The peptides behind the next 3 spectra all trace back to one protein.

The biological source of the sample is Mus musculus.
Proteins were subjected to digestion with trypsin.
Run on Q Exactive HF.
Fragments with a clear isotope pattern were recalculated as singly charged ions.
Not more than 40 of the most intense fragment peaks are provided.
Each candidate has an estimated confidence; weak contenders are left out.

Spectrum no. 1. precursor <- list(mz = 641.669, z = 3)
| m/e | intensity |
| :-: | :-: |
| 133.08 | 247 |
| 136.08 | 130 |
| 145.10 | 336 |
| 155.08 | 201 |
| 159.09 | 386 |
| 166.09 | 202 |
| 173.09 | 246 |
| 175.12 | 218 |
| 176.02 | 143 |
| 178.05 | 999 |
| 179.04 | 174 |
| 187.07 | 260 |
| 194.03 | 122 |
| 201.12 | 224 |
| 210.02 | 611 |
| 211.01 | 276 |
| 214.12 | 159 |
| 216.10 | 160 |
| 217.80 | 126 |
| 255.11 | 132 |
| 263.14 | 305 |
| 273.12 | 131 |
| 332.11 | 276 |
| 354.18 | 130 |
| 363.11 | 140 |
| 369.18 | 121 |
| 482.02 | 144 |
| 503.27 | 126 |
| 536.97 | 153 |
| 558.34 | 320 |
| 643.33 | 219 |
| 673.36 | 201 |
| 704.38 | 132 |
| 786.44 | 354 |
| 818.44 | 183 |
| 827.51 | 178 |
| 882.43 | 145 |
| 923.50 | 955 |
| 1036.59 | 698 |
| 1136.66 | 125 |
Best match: ATDDLGNTVIHLDQALAR (near certain)
Ions assigned: 923.50 is y8+; 1036.59 is y9+; 786.44 is y7+; 145.10 is a2+; 558.34 is y5+; 332.11 is int(TDD); 173.09 is b2+; 175.12 is y1+; 673.36 is y6+; 155.08 is b2-H2O+; 818.44 is y15++; 704.38 is y13++; 255.11 is int(GNT-H2O); 273.12 is int(GNT)

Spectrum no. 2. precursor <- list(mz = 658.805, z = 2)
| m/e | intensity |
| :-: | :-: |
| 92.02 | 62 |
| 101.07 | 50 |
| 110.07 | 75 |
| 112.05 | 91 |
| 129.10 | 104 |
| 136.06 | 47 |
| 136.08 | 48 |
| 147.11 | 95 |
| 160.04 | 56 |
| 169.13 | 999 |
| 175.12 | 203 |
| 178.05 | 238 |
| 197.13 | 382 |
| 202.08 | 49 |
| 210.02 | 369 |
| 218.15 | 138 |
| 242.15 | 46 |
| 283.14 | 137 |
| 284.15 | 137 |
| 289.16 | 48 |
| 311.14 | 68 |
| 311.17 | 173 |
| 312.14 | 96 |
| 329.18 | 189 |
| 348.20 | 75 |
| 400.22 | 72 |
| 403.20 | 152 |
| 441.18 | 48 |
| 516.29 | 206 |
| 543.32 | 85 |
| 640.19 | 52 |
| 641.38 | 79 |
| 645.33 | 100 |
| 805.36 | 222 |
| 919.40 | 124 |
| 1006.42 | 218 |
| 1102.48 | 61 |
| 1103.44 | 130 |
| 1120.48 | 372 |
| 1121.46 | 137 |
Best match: PVNSNC(cam)EINNR (near certain)
Ions assigned: 169.13 is a2+; 197.13 is b2+; 1120.48 is y9+; 805.36 is y6+; 1006.42 is y8+; 516.29 is y4+; 175.12 is y1+; 311.17 is b3+; 403.20 is y3+; 1103.44 is y9-NH3+; 919.40 is y7+; 645.33 is y5+; 1102.48 is y9-H2O+; 202.08 is int(NS); 289.16 is y2+

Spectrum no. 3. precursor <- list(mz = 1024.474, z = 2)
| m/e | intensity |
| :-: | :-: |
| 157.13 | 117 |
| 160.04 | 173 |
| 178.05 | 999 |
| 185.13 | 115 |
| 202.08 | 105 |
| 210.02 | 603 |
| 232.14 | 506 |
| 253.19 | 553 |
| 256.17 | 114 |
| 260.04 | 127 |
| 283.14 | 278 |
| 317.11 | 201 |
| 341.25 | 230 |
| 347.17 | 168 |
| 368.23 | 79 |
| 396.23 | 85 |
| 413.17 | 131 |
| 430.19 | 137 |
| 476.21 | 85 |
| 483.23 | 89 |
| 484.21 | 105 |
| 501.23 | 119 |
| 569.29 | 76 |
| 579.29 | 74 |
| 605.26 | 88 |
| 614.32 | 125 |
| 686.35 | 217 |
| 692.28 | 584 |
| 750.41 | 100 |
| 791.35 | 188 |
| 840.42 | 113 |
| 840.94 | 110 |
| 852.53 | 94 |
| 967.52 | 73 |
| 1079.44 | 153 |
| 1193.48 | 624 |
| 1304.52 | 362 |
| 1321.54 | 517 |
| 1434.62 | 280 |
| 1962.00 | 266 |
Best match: ALSNDLLQNC(cam)QVSEEDGR (near certain)
Ions assigned: 1193.48 is y10+; 692.28 is y6+; 1321.54 is y11+; 232.14 is y2+; 1304.52 is y11-NH3+; 1434.62 is y12+; 317.11 is int(SND); 791.35 is y7+; 347.17 is y3+; 1079.44 is y9+; 430.19 is int(LSND); 614.32 is b6+; 501.23 is b5+; 157.13 is a2+; 185.13 is b2+; 202.08 is int(SN); 484.21 is b5-NH3+; 605.26 is y5+; 476.21 is y4+

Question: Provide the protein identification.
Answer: Pericentriolar material 1 protein (Pcm1, Q9R0L6).